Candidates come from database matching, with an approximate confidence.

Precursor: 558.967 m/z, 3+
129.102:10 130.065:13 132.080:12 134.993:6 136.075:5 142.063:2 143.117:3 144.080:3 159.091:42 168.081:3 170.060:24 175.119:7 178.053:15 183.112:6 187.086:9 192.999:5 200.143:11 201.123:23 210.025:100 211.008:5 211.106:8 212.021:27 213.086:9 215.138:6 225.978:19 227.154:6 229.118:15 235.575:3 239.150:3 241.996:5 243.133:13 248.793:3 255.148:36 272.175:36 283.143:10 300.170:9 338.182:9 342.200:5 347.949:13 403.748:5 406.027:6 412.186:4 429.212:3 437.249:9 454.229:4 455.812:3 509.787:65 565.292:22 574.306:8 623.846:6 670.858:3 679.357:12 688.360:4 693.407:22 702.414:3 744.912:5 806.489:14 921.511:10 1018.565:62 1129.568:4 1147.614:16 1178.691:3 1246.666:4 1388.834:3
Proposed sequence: WLEVEPDIQKVYR (almost certain, 99%)
Formula: C78H119N19O22; Monoisotopic mass: 1673.8777 Da; Share of listed intensity explained: 52%; Backbone bonds with an ion: 11 of 12; Source protein: Uncharacterized protein (C3747_37g43, A0A2V2X1D8); Position in protein: 100-112; Residues the ladder does not order: Q9-K10
Identified fragments: 136.075 (immonium Y) | 159.091 (immonium W) | 175.119 (y1) | 201.123 (int. EV-CO) | 211.106 (int. EV-H2O) | 213.086 (int. PD) | 215.138 (int. LE-CO) | 229.118 (int. EV) | 243.133 (int. LE) | 272.175 (a2) | 300.170 (b2) | 338.182 (y2) | 342.200 (int. LEV) | 403.748 (y6++) | 429.212 (b3) | 437.249 (y3) | 454.229 (int. PDIQ) | 509.787 (y8++) | 574.306 (y9++) | 623.846 (y10++) | 679.357 (y11-H2O++) | 688.360 (y11++) | 693.407 (y5) | 744.912 (y12++) | 806.489 (y6) | 921.511 (y7) | 1018.565 (y8) | 1147.614 (y9) | 1246.666 (y10)

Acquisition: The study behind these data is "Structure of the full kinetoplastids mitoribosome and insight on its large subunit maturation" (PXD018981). Species in the dataset: Leishmania tarentolae and Trypanosoma cruzi cruzi. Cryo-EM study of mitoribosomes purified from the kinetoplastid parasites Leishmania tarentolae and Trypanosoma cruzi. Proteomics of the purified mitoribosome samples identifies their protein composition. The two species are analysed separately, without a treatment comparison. Digested with trypsin. The instrument in this experiment was Q Exactive.